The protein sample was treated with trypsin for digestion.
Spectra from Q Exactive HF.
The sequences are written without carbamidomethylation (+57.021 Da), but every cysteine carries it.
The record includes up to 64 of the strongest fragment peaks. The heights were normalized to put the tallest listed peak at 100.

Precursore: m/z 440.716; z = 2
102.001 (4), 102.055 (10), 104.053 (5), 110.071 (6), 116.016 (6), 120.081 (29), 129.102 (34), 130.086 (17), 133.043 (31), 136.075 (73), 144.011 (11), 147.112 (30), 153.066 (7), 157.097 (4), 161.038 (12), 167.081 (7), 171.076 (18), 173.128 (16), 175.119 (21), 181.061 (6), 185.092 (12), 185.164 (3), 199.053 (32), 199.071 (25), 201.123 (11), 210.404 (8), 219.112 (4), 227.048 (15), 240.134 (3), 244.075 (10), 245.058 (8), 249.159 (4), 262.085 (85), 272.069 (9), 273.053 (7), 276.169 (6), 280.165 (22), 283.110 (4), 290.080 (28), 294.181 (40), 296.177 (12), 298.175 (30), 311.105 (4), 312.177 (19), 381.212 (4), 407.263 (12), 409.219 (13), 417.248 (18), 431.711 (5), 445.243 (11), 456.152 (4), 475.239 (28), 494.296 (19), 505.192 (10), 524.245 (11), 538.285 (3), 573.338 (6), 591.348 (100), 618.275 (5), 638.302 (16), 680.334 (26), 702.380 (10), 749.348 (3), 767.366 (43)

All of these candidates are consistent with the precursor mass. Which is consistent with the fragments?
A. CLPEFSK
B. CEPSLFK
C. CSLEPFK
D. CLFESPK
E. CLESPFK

The answer is B. Compare the matched b and y ions: 2 for A, 7 for B, 2 for C, 1 for D and 2 for E.

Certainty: secure, 99%
Peak labels:
- 102.055: imm. E
- 120.081: imm. F
- 129.102: y1-H2O
- 130.086: y1-NH3
- 133.043: a1
- 147.112: y1
- 262.085: a2
- 272.069: b2-H2O
- 276.169: y2-H2O
- 280.165: int(PSL-H2O)
- 290.080: b2
- 294.181: y2
- 296.177: y5++
- 298.175: int(PSL)
- 407.263: y3
- 431.711: p-H2O++
- 445.243: int(PSLF)
- 456.152: b4-H2O
- 494.296: y4
- 573.338: y5-H2O
- 591.348: y5
- 702.380: y6-H2O